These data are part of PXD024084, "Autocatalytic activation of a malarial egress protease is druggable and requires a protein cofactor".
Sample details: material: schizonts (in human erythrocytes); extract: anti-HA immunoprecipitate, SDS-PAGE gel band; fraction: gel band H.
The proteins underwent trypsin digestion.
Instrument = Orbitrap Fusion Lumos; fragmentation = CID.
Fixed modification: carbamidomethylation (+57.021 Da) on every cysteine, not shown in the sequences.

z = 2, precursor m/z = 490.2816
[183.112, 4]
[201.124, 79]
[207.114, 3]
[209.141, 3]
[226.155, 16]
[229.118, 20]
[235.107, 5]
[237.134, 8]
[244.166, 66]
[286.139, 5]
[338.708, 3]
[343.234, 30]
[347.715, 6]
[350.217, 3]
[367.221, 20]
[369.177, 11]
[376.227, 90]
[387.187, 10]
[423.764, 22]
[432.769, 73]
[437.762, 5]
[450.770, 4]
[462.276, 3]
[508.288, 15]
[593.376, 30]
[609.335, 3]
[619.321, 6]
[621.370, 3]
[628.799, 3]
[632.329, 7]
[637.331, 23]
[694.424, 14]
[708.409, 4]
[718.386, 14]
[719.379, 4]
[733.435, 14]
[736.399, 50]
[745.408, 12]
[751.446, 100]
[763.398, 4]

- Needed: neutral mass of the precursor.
  First m/z − 1.00728, then × 2: 978.549 Da.

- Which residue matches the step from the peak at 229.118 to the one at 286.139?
  Gap of 57.021 observed, consistent with residue mass 57.021 for glycine (G).

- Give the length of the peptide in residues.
  The peptide is 9 residues long.

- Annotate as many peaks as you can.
  m/z 201.124: a2
m/z 209.141: internal HV-CO
m/z 226.155: y2-H2O
m/z 229.118: b2
m/z 237.134: internal HV
m/z 244.166: y2
m/z 286.139: b3
m/z 338.708: y6-H2O++
m/z 343.234: y3
m/z 347.715: y6++
m/z 350.217: internal IHV
m/z 367.221: y7-H2O++
m/z 369.177: b4-H2O
m/z 376.227: y7++
m/z 387.187: b4
m/z 423.764: y8-H2O++
m/z 432.769: y8++
m/z 593.376: y5
m/z 609.335: a6
m/z 619.321: b6-H2O
m/z 637.331: b6
m/z 694.424: y6
m/z 718.386: b7-H2O
m/z 733.435: y7-H2O
m/z 736.399: b7
m/z 751.446: y7

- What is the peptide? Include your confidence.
  DLGTIHVPK
Chance of being right: 99%
Next best: nothing close

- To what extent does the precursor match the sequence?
  The theoretical value, m/z 490.2822, yields a relative error of -1.2 ppm.

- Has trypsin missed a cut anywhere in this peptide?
  Zero.